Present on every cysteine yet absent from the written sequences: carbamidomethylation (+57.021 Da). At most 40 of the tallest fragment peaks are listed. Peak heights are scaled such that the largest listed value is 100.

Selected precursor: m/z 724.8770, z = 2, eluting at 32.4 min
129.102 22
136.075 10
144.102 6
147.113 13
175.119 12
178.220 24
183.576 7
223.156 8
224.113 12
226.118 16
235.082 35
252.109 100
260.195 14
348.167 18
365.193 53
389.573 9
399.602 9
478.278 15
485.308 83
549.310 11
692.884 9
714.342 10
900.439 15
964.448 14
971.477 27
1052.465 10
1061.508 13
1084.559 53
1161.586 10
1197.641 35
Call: NHILAGNEDPQLK (confident, 99%)
Formula: C62H101N19O21; Theoretical neutral mass: 1447.7419 Da; Bonds covered: 8 of 12; Taxon: Homo sapiens
Peak labels: 147.113 is y1 | 260.195 is y2 | 485.308 is y4 | 900.439 is y8 | 971.477 is y9 | 1084.559 is y10 | 1197.641 is y11 | 252.109 is b2 | 365.193 is b3 | 478.278 is b4 | 549.310 is b5 | 964.448 is b9 | 1061.508 is b10 | 129.102 is y1-H2O | 235.082 is b2-NH3 | 348.167 is b3-NH3 | 224.113 is a2 | 226.118 is internal PQ

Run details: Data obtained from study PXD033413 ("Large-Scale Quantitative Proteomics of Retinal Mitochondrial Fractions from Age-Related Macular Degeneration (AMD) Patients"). Biological source: Homo sapiens. Experimental condition: material: retinal pigment epithelium, organelle-enriched fraction; clinical group: early AMD (Minnesota Grading System stage 2). Cleavage enzyme: trypsin. Acquisition was done on Orbitrap Fusion Lumos.